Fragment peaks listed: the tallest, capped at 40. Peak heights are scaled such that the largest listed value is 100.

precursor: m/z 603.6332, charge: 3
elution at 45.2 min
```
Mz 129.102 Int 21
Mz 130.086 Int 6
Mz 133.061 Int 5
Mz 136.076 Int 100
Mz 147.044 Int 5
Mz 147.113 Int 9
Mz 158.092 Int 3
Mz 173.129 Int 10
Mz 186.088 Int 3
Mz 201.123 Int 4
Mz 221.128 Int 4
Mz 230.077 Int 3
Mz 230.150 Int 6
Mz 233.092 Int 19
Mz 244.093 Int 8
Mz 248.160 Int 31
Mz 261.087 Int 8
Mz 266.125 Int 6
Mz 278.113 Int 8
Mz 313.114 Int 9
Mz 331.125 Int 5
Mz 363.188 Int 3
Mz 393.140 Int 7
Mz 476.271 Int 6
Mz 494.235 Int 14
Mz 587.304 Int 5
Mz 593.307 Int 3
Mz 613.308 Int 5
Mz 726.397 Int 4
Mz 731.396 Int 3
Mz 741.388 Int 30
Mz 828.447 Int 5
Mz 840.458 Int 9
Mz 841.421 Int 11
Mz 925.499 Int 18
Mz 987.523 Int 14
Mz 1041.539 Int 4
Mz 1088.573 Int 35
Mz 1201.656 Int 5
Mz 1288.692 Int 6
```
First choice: YNDQSITFVHQLDTK - 99%
Formula: C80H121N21O27
Calculated mass: 1807.8741 Da
Mass error: +2.0 ppm
Bond coverage: 12 of 14
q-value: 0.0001
Source protein: Actin-related protein 2/3 complex subunit (A0A5K4F1Q8)
Protein's organism: Schistosoma mansoni
Precursor neutral mass: 1807.878 Da
Residues the ladder does not order: Y1-N2, H10-Q11
Annotation:
y1-H2O	129.102
y1-NH3	130.086
immonium Y	136.076
y1	147.113
internal SI-CO	173.129
internal SI	201.123
internal ND	230.077
y2-H2O	230.150
internal DQ	244.093
y2	248.160
b2-NH3	261.087
internal HQ	266.125
b2	278.113
internal DQS-H2O	313.114
internal DQS	331.125
y3	363.188
b3	393.140
y4	476.271
internal HQLD	494.235
y5-NH3	587.304
y6	741.388
y7	840.458
y8	987.523
y9	1088.573
y10	1201.656
y11	1288.692

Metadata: Material from Schistosoma mansoni was analysed. Recorded for this sample: material: esophageal fragment; time: adult, 45 days after mouse infection. Enzymatic digestion was performed using trypsin.